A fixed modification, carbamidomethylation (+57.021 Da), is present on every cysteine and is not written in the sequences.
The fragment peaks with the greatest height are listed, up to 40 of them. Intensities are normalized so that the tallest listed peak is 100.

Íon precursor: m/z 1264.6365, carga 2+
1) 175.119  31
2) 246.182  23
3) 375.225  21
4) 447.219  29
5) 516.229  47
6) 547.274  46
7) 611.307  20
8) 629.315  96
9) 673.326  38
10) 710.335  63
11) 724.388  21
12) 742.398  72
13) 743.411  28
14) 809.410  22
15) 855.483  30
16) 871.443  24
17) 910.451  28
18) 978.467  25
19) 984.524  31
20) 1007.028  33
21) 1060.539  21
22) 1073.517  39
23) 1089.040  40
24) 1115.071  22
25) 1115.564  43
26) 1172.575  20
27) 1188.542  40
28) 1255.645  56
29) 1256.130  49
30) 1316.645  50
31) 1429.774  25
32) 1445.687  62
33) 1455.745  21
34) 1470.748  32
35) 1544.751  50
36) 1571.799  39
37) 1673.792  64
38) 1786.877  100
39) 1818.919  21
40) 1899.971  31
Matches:
  LADTDLILEVEKDYTVYGDEVK: 99%
Modified residues: none
Chemical formula: C113H178N24O41
Explained intensity: 79%
Bond coverage: 17 of 21
Fragment matches:
1) 175.119  31 = none
2) 246.182  23 = y2
3) 375.225  21 = y3
4) 447.219  29 = none
5) 516.229  47 = b5
6) 547.274  46 = y5
7) 611.307  20 = b6-H2O
8) 629.315  96 = b6
9) 673.326  38 = none
10) 710.335  63 = y6
11) 724.388  21 = b7-H2O
12) 742.398  72 = b7
13) 743.411  28 = none
14) 809.410  22 = y7
15) 855.483  30 = b8
16) 871.443  24 = none
17) 910.451  28 = y8
18) 978.467  25 = none
19) 984.524  31 = b9
20) 1007.028  33 = y17^2
21) 1060.539  21 = none
22) 1073.517  39 = y9
23) 1089.040  40 = none
24) 1115.071  22 = y19^2
25) 1115.564  43 = y19^2 M+1
26) 1172.575  20 = y20^2
27) 1188.542  40 = y10
28) 1255.645  56 = parent-H2O^2
29) 1256.130  49 = parent-NH3^2
30) 1316.645  50 = y11
31) 1429.774  25 = none
32) 1445.687  62 = y12
33) 1455.745  21 = b13
34) 1470.748  32 = none
35) 1544.751  50 = y13
36) 1571.799  39 = none
37) 1673.792  64 = y14
38) 1786.877  100 = y15
39) 1818.919  21 = b16
40) 1899.971  31 = y16

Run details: The sample: organism: Synechococcus; treatment: cyanophage infection. Cleaved with trypsin. The instrument in this experiment was Q Exactive; ions were fragmented by HCD.